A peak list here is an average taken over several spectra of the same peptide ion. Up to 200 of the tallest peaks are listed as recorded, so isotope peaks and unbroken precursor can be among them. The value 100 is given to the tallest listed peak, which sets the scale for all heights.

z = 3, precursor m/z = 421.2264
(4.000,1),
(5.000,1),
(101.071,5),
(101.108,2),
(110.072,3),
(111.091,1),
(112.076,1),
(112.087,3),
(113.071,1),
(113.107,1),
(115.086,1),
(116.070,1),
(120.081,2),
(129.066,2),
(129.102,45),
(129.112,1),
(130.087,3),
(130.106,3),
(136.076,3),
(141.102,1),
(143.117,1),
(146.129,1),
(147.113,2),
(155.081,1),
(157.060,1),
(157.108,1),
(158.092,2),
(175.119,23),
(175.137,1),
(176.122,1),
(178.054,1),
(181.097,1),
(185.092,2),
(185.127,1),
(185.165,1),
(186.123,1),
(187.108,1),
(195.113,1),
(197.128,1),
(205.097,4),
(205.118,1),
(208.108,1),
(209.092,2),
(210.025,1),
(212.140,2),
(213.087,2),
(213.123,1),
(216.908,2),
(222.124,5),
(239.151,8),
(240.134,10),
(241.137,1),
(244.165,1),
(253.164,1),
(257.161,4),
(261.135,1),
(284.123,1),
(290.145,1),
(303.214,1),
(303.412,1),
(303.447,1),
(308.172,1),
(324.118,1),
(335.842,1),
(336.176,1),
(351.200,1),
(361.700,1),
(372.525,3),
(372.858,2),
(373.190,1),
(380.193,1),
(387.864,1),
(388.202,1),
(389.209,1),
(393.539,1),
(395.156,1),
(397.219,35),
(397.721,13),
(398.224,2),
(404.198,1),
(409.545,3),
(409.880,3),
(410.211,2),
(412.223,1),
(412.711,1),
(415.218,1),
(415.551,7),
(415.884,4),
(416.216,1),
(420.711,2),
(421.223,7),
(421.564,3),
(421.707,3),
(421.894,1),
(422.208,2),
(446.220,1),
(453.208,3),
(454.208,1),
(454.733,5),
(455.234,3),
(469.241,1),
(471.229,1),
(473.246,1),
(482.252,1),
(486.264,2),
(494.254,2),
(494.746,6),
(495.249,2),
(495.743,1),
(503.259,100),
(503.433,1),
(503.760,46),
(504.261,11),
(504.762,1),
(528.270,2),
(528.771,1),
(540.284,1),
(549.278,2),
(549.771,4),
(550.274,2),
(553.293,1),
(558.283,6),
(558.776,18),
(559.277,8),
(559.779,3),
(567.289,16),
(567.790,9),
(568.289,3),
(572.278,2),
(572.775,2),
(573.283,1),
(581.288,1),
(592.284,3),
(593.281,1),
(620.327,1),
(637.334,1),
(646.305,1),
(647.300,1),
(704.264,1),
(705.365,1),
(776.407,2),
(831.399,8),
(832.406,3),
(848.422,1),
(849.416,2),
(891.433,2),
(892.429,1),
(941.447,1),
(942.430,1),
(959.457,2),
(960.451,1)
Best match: KQPDALRYDR [99%]
PTMs: none; Formula: C54H88N18O17; Monoisotopic mass: 1260.6575 Da; Order not shown by the fragments: L6-R7
Assigned peaks:
  175.119 y1
  290.145 y2
  453.208 y3
  361.700 y5^2
  397.219 y6^2
  454.733 y7^2
  503.259 y8^2
  335.842 y8^3
  567.289 y9^2
  257.161 b2
  469.241 b4
  157.108 y1-H2O
  158.092 y1-NH3
  592.284 y4-NH3
  705.365 y5-NH3
  776.407 y6-NH3
  891.433 y7-NH3
  446.220 y7-NH3^2
  494.254 y8-H2O^2
  494.746 y8-NH3^2
  558.283 y9-H2O^2
  558.776 y9-NH3^2
  239.151 b2-H2O
  240.134 b2-NH3
  120.081 b2-H2O^2
  101.108 a1
  415.218 parent-H2O^3
  415.551 parent-NH3^3
  421.223 parent^3
  185.092 PD-CO internal
  185.127 AL internal
  213.087 PD internal
  284.123 PDA internal
  101.071 Imm-Q
  112.087 Imm-R-NH3
  129.112 Imm-R
  136.076 Imm-Y
  176.122 y1 iso1
  241.137 b2-NH3 iso1
  336.176 y8^3 iso1
  397.721 y6^2 iso1
  398.224 y6^2 iso2
  415.884 parent-NH3^3 iso1
  416.216 parent-NH3^3 iso2
  421.564 parent^3 iso1
  421.894 parent^3 iso2
  454.208 y3 iso1
  455.234 y7^2 iso1
  495.249 y8-NH3^2 iso1
  495.743 y8-NH3^2 iso2
  503.760 y8^2 iso1
  504.261 y8^2 iso2
  504.762 y8^2 iso3
  559.277 y9-NH3^2 iso1
  559.779 y9-NH3^2 iso2
  567.790 y9^2 iso1
  568.289 y9^2 iso2
  593.281 y4-NH3 iso1
  892.429 y7-NH3 iso1

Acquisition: Sample: Escherichia coli. MS2 fragmentation method: HCD.